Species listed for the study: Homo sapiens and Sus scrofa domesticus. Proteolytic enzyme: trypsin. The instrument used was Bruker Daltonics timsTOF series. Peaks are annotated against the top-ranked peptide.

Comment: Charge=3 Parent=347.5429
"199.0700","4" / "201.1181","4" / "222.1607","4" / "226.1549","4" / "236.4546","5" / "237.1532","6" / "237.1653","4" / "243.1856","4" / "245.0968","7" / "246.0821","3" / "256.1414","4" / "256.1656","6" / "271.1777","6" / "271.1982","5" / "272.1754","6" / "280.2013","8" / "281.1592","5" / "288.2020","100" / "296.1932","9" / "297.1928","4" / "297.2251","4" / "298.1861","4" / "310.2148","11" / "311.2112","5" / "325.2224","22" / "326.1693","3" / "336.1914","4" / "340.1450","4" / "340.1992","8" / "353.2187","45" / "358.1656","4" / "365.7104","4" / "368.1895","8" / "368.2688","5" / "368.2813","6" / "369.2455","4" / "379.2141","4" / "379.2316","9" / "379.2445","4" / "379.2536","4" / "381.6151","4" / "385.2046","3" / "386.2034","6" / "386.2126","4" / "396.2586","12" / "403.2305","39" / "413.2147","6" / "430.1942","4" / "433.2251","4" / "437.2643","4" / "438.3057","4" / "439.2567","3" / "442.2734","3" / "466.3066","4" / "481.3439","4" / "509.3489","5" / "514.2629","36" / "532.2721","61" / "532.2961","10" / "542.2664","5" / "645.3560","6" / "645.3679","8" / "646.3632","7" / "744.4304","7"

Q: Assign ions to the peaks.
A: 288.2020: y2+ +LR, 403.2305: y3+ +D, 532.2721: y4+ +E, 645.3560: y5+ +L, 744.4304: y6+ +V, 297.1928: b3+ +AKP, 396.2586: b4+ +V, 509.3489: b5+ +L, 271.1777: y2-NH3+, 386.2034: y3-NH3+, 514.2629: y4-H2O+, 379.2316: b4-NH3+, 368.2688: a4+, 226.1549: internal-KP, 310.2148: internal-PVL, 325.2224: internal-KPV, 438.3057: internal-KPVL, 439.2567: internal-PVLE

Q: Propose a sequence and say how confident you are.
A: AKPVLEDLR
Confidence in the match: 99%
Competing matches: none